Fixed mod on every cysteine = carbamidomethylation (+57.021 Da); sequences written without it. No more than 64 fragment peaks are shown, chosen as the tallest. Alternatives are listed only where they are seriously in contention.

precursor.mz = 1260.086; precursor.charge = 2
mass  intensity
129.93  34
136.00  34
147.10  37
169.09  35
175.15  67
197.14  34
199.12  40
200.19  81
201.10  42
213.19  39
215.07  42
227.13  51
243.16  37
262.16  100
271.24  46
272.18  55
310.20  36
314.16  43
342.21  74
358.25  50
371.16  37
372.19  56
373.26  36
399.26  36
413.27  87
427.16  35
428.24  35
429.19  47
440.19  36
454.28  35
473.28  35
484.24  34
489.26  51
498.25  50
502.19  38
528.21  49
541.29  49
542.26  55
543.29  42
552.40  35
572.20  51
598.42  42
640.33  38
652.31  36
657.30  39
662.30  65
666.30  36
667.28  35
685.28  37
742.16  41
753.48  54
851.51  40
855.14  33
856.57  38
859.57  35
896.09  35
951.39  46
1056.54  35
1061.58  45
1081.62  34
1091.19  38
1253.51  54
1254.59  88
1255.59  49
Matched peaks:
175.15  y1
498.25  y3
1253.51  y10
314.16  b3
572.20  b5
685.28  b6
136.00  Y immonium
Rank 1: AELEELYGFLTPDDETVVYCR
Posterior probability: 0.90
Calculated mass: 2518.1574 Da | Intensity explained: 12% | Cleavages seen: 6 of 20 | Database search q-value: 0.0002 | Stretches of unproven order: A1-L3, Y7-T11, P12-V18, Y19-C20

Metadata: The origin of the sample is Mycolicibacterium smegmatis. Conditions of this sample: material: whole cells; medium: Middlebrook 7H9; time: mid-exponential phase (OD600 0.8); genotype: nagA deletion mutant. Digest: trypsin. Data were collected on Orbitrap Fusion. MS2 resolution: low (0.5 m/z tolerance).